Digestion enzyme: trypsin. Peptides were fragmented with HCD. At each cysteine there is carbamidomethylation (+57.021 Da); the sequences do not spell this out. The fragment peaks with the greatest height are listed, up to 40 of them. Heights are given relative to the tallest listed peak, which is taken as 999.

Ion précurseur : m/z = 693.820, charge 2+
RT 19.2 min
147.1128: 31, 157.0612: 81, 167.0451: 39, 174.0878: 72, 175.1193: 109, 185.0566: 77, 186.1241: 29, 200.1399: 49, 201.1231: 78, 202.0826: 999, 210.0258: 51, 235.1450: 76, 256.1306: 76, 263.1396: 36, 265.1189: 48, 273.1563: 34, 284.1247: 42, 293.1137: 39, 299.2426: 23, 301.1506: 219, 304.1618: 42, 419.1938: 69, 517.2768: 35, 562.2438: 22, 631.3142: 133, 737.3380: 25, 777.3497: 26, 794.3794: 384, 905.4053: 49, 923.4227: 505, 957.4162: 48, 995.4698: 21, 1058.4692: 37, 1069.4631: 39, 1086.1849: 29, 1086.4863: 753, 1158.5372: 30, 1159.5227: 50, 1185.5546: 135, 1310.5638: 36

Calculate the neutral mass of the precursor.
Using (m/z − 1.00728) × 2, the mass is 1385.625 Da.

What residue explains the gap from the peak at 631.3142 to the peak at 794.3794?
It works out to 163.0652, which fits tyrosine (Y) (residue mass 163.0633).

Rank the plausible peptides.
SNVYEYNNVER
ID confidence: high
Close rivals: none

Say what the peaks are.
b2 at 202.0826; y8 at 1086.4863; y7 at 923.4227; y6 at 794.3794; b3 at 301.1506; y9 at 1185.5546; y5 at 631.3142; y1 at 175.1193; b2-NH3 at 185.0566; int. VY-CO at 235.1450; a2 at 174.0878; y7-H2O at 905.4053; int. YE-CO at 265.1189; y2 at 304.1618; b3-NH3 at 284.1247; y8-NH3 at 1069.4631; int. YE at 293.1137; int. VY at 263.1396; y4 at 517.2768; a3 at 273.1563; y6-NH3 at 777.3497

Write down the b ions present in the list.
b2 and b3.